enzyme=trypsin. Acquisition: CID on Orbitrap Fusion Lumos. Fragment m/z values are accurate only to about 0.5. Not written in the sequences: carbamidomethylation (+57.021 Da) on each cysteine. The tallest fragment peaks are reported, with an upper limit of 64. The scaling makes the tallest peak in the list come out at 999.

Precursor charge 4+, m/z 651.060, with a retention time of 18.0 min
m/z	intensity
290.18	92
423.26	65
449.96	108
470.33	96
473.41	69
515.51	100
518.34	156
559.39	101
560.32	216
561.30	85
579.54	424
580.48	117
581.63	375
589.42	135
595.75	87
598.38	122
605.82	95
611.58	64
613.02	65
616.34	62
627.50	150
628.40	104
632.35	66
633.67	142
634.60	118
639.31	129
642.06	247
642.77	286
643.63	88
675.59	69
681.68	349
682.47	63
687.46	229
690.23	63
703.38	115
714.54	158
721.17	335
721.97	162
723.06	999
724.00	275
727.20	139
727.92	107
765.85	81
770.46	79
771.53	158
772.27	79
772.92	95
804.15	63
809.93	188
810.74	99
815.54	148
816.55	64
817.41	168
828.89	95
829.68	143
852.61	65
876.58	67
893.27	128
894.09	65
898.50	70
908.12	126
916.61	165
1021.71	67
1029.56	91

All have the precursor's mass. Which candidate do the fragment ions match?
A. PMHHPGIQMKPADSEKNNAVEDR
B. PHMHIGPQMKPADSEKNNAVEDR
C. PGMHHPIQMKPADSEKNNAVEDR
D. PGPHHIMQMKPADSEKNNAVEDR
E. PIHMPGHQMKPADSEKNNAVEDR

The peptide is PGMHHPIQMKPADSEKNNAVEDR (C). Matched b and y ions: 26 for A, 28 for B, 33 for C, 28 for D and 27 for E.

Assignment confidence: confident
Fragment matches:
* 290.18 = y2
* 423.26 = b4
* 449.96 = b8++ or y12+++
* 473.41 = y8++
* 515.51 = b9++
* 518.34 = y4
* 560.32 = b5
* 561.30 = b5 isotope
* 579.54 = b10++
* 581.63 = y10++
* 589.42 = y5
* 611.58 = y16+++
* 681.68 = y18+++
* 703.38 = y6
* 721.17 = b13++
* 723.06 = y13++
* 770.46 = b7
* 817.41 = y7
* 828.89 = b15++
* 852.61 = y15++
* 893.27 = b16++
* 898.50 = b8
* 916.61 = y16++
* 1021.71 = y18++
* 1029.56 = b9